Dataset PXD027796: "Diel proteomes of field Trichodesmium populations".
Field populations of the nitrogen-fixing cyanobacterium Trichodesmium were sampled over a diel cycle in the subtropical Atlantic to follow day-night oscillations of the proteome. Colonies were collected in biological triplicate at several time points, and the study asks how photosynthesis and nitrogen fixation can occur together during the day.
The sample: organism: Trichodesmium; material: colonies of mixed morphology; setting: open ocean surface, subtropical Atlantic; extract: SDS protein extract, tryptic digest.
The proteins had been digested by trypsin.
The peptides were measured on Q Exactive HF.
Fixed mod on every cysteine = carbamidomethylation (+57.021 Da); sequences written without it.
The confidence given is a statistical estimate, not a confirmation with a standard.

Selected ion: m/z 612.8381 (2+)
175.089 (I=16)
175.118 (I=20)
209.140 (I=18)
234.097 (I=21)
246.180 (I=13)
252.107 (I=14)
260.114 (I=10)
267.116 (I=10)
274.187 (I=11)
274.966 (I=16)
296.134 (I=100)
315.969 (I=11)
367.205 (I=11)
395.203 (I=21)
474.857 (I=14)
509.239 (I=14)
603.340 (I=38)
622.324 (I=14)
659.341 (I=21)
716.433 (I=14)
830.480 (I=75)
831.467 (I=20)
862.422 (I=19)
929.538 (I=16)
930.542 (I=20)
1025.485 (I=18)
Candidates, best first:
* GTHVNISGGGVVK, 90%
Modified residues: none
Share of listed intensity explained: 58%
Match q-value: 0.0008
Neutral mass: 1223.662 Da
Ions assigned:
246.180 → y2
603.340 → y7
716.433 → y8
830.480 → y9
929.538 → y10
296.134 → b3
395.203 → b4
509.239 → b5
622.324 → b6
862.422 → b10-H2O
367.205 → a4